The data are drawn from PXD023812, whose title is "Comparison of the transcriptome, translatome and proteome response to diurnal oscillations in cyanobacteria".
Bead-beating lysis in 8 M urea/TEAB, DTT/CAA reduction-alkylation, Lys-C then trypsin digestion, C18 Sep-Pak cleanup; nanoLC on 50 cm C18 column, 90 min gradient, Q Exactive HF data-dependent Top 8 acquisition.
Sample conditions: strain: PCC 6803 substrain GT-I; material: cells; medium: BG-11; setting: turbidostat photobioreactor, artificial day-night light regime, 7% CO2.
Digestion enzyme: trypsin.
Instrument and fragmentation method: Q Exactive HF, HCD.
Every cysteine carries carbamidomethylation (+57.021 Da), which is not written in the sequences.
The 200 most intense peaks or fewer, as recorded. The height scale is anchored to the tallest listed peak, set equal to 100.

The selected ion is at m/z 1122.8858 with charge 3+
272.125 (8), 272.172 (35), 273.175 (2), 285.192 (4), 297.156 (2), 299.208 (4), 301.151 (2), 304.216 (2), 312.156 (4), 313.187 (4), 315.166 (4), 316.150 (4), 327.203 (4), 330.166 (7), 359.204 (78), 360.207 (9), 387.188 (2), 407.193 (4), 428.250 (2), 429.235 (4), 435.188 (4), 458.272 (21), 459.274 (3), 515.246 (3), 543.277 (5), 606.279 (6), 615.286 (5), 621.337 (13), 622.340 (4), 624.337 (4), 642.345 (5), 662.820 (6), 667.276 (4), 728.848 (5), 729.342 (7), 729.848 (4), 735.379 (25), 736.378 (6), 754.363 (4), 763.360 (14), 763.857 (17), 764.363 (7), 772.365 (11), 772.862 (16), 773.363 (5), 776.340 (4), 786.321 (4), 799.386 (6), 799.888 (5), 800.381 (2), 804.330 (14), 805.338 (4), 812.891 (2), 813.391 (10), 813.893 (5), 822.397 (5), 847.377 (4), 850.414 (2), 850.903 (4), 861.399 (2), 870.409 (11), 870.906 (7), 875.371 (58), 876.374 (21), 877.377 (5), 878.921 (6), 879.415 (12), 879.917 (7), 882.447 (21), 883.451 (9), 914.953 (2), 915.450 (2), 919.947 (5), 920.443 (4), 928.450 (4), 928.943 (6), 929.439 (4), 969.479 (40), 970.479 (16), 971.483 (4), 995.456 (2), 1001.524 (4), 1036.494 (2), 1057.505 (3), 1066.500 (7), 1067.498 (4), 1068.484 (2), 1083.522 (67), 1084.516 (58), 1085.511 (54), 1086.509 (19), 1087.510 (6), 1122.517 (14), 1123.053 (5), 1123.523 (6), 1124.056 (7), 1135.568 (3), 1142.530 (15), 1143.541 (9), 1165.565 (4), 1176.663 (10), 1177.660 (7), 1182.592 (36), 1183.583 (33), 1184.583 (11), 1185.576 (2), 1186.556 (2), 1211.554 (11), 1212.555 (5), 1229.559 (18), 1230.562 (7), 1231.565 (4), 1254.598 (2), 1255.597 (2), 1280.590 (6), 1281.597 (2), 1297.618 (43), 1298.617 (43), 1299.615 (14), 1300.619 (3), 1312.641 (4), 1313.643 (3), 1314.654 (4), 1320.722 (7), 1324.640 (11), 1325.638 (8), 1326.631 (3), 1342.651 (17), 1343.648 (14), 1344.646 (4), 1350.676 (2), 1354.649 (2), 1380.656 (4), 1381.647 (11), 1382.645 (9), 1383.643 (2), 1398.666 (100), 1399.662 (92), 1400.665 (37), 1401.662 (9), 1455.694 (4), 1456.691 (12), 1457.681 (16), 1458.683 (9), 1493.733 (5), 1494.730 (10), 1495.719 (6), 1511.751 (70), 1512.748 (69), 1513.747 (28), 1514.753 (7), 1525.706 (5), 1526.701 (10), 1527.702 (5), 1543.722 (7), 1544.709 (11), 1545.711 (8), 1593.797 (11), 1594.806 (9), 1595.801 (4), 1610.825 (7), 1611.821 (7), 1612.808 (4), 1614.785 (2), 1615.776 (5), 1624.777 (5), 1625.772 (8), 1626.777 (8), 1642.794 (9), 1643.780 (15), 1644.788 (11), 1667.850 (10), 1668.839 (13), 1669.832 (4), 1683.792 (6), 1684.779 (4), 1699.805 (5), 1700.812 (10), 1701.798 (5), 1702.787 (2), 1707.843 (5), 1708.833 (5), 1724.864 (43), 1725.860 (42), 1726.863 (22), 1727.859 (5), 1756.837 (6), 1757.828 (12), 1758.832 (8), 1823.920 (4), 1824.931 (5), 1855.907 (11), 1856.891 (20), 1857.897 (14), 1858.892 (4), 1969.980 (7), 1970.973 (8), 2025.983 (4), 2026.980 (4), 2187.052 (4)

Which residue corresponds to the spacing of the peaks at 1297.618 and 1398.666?
Measured gap 101.048 versus residue mass 101.048: a match to threonine (T).

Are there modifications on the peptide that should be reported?
None.

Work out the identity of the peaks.
272.172 is y2, 359.204 is y3, 458.272 is y4, 621.337 is y5, 735.379 is y6, 882.447 is y7, 969.479 is y8, 1083.522 is y9, 1182.592 is y10, 1297.618 is y11, 1398.666 is y12, 1511.751 is y13, 1610.825 is y14, 1667.850 is y15, 1724.864 is y16, 1823.920 is y17, 272.125 is b3, 435.188 is b4, 667.276 is b6, 804.330 is b7, 875.371 is b8, 1142.530 is b11, 1229.559 is b12, 615.286 is b12²⁺, 1342.651 is b13, 1456.691 is b14, 728.848 is b14²⁺, 1543.722 is b15, 772.365 is b15²⁺, 1642.794 is b16, 1699.805 is b17, 850.414 is b17²⁺, 1756.837 is b18, 878.921 is b18²⁺, 1855.907 is b19, 928.450 is b19²⁺, 1066.500 is y9-NH3, 1165.565 is y10-NH3, 1280.590 is y11-NH3, 1380.656 is y12-H2O, 1381.647 is y12-NH3, 1493.733 is y13-H2O, 1494.730 is y13-NH3, 1593.797 is y14-NH3, 1707.843 is y16-NH3, 786.321 is b7-H2O, 1211.554 is b12-H2O, 606.279 is b12-H2O²⁺, 1324.640 is b13-H2O, 662.820 is b13-H2O²⁺, 1525.706 is b15-H2O, 1526.701 is b15-NH3, 763.360 is b15-H2O²⁺, 763.857 is b15-NH3²⁺, 1624.777 is b16-H2O, 1625.772 is b16-NH3, 812.891 is b16-H2O²⁺, 813.391 is b16-NH3²⁺, 870.409 is b18-NH3²⁺, 919.947 is b19-NH3²⁺, 407.193 is a4, 776.340 is a7, 847.377 is a8, 1314.654 is a13, 297.156 is internal SLN-H2O, 301.151 is internal NSV, 312.156 is internal ITD-H2O, 313.187 is internal VGGV, 315.166 is internal SLN, 316.150 is internal TDV, 327.203 is internal GGVI, 330.166 is internal ITD, 429.235 is internal VITD, 273.175 is y2 isotope, 360.207 is y3 isotope, 459.274 is y4 isotope, 622.340 is y5 isotope, 736.378 is y6 isotope, 764.363 is b15-NH3²⁺ isotope, 772.862 is b15²⁺ isotope, 773.363 is b15²⁺ 2nd isotope, 805.338 is b7 isotope, 813.893 is b16-NH3²⁺ isotope, 870.906 is b18-NH3²⁺ isotope, 876.374 is b8 isotope, 877.377 is b8 2nd isotope, 879.415 is b18²⁺ isotope, 879.917 is b18²⁺ 2nd isotope, 883.451 is y7 isotope, 920.443 is b19-NH3²⁺ isotope, 928.943 is b19²⁺ isotope, 929.439 is b19²⁺ 2nd isotope, 970.479 is y8 isotope, 971.483 is y8 2nd isotope, 1067.498 is y9-NH3 isotope, 1084.516 is y9 isotope, 1085.511 is y9 2nd isotope, 1086.509 is y9 3rd isotope, 1143.541 is b11 isotope, 1212.555 is b12-H2O isotope, 1230.562 is b12 isotope, 1231.565 is b12 2nd isotope, 1281.597 is y11-NH3 isotope, 1298.617 is y11 isotope, 1299.615 is y11 2nd isotope, 1300.619 is y11 3rd isotope, 1325.638 is b13-H2O isotope, 1326.631 is b13-H2O 2nd isotope, 1343.648 is b13 isotope, 1344.646 is b13 2nd isotope, 1382.645 is y12-NH3 isotope, 1383.643 is y12-NH3 2nd isotope, 1399.662 is y12 isotope, 1400.665 is y12 2nd isotope, 1401.662 is y12 3rd isotope, 1512.748 is y13 isotope, 1513.747 is y13 2nd isotope, 1514.753 is y13 3rd isotope, 1527.702 is b15-NH3 isotope, 1594.806 is y14-NH3 isotope, 1595.801 is y14-NH3 2nd isotope, 1611.821 is y14 isotope, 1626.777 is b16-NH3 isotope, 1708.833 is y16-NH3 isotope, 1725.860 is y16 isotope, 1726.863 is y16 2nd isotope, 1727.859 is y16 3rd isotope, 1757.828 is b18 isotope, 1758.832 is b18 2nd isotope, 1824.931 is y17 isotope

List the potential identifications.
AAEYMTHAPLGSLNSVGGVITDVNSFNYVSPR, 99%

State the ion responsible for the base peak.
The annotation at m/z 1398.666 is y12, which stands for the last 12 residues (TDVNSFNYVSPR), charge 1+.

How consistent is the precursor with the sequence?
By calculation the m/z is 1122.8856, which means an error of +0.2 ppm.

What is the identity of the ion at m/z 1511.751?
The peak at m/z 1511.751 is assigned to y13, which represents the last 13 residues (ITDVNSFNYVSPR), charge 1+.

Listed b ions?
b3, b4, b6, b7, b8, b11, b12, b13, b14, b15, b16, b17, b18 and b19.